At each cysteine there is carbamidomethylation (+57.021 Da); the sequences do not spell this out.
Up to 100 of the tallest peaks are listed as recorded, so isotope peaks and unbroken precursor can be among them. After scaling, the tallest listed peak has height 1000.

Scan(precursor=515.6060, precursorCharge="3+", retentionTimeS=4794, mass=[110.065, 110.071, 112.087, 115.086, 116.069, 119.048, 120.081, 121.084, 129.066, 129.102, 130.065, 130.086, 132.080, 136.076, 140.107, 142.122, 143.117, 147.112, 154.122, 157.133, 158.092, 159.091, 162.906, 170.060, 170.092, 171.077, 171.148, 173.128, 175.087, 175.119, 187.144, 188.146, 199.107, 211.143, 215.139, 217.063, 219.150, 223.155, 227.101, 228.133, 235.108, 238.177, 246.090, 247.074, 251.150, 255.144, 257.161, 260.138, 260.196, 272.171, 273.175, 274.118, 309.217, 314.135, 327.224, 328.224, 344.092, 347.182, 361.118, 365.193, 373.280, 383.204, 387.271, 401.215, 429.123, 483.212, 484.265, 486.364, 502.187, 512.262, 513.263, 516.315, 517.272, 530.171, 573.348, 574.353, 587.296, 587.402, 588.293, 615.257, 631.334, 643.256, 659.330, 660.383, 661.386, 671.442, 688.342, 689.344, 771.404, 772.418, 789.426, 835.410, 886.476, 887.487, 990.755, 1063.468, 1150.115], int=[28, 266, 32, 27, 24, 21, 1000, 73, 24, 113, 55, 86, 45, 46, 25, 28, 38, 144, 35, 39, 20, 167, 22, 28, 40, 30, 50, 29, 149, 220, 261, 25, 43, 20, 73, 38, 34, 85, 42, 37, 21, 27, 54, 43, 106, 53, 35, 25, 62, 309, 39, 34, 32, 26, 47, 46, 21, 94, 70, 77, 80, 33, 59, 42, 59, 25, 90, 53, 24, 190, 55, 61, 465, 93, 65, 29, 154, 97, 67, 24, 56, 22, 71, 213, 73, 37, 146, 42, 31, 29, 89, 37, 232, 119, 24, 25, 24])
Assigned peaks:
y1: 175.119
y3: 387.271
y4: 573.348
y5: 660.383
y6: 789.426
y7: 886.476
y8 2+: 517.272
b2: 251.150
b3: 365.193
b4: 512.262
b5: 659.330
y1-NH3: 158.092
y2-NH3: 257.161
b3-H2O: 347.182
a2: 223.155
a4: 484.265
a5: 631.334
int. PE-CO: 199.107
int. PE: 227.101
int. IN: 228.133
int. SW: 274.118
int. PES: 314.135
immonium H: 110.071
immonium R-NH3: 112.087
immonium F: 120.081
immonium W: 159.091
immonium F isotope: 121.084
b4 isotope: 513.263
y4 isotope: 574.353
y5 isotope: 661.386
y7 isotope: 887.487
Interpretation: HINFFPESWLVR (very high)
Elemental formula: C75H105N19O17; Share of listed intensity explained: 53%; Bond coverage: 9 of 11; Observed mass: 1543.796 Da; Residues whose order the peaks leave open: H1-I2, L10-V11

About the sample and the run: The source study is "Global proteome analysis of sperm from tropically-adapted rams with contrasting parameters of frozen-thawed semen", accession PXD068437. The sample derives from Ovis aries. The sample: strain: hair sheep. Cleavage enzyme: trypsin. For these measurements the instrument was Q Exactive Plus.